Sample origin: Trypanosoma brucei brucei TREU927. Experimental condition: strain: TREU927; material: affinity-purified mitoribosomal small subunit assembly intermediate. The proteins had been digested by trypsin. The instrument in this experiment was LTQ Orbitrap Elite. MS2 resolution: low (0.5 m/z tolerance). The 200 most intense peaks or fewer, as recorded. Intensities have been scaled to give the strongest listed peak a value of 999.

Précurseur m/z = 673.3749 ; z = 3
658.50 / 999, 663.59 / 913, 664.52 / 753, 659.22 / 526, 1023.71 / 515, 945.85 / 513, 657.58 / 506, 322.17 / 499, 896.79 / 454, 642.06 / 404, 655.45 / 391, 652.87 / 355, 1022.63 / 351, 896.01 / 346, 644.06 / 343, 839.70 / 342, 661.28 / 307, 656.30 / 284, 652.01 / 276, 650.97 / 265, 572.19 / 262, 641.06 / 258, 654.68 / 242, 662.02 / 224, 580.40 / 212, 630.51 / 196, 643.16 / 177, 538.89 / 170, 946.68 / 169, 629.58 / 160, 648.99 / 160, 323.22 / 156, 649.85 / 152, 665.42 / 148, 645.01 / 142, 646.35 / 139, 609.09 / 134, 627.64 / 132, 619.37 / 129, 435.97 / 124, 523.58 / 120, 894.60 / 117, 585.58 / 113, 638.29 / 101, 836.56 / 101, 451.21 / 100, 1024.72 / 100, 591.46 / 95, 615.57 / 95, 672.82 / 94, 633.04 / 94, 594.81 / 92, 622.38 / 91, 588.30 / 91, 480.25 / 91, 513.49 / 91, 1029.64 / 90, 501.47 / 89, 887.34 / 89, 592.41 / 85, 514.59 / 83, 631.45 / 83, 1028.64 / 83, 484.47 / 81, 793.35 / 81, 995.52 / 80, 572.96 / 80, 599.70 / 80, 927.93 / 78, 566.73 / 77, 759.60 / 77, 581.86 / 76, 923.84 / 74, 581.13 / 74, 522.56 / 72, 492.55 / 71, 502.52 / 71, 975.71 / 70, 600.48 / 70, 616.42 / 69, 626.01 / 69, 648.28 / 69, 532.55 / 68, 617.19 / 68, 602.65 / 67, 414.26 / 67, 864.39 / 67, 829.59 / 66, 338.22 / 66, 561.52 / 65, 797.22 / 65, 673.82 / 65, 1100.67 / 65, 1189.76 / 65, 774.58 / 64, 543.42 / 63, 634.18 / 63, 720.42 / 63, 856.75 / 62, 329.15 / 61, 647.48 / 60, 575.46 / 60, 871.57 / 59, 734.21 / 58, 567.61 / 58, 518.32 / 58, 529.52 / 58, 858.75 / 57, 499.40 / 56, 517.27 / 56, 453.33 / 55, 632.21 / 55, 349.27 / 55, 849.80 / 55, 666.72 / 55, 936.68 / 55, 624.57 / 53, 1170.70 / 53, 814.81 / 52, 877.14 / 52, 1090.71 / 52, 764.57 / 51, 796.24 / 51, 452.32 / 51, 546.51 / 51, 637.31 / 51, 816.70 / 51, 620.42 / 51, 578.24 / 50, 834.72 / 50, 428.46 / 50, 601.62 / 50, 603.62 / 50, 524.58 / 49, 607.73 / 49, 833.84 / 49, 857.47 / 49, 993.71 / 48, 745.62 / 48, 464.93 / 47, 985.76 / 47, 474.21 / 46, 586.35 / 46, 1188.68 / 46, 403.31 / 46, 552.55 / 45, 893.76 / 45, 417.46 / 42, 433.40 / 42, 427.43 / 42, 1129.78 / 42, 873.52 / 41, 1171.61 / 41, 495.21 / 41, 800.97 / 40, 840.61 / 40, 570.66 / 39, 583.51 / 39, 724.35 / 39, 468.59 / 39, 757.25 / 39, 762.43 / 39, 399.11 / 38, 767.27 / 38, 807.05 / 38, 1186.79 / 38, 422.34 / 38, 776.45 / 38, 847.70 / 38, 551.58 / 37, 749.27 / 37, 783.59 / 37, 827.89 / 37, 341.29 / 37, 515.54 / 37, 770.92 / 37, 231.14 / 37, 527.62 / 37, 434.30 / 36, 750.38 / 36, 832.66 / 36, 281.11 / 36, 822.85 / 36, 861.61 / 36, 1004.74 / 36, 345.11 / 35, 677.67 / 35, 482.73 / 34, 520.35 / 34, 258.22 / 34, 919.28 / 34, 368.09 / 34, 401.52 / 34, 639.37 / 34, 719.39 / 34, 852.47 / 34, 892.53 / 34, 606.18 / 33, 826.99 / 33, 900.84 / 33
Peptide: KVLSTGDKVDNSTATLLQK
Confidence: probable, 90%
Modifications: none; Chemical formula: C86H152N24O31; Monoisotopic mass: 2017.1055 Da; Cleavages seen: 5 of 18; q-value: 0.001; Species: Trypanosoma brucei
Annotation: 341.29 -> b3+, 501.47 -> y4+, 513.49 -> b10-H2O++, 659.22 -> y12++, 839.70 -> y16++, 896.01 -> y17++, 945.85 -> y18++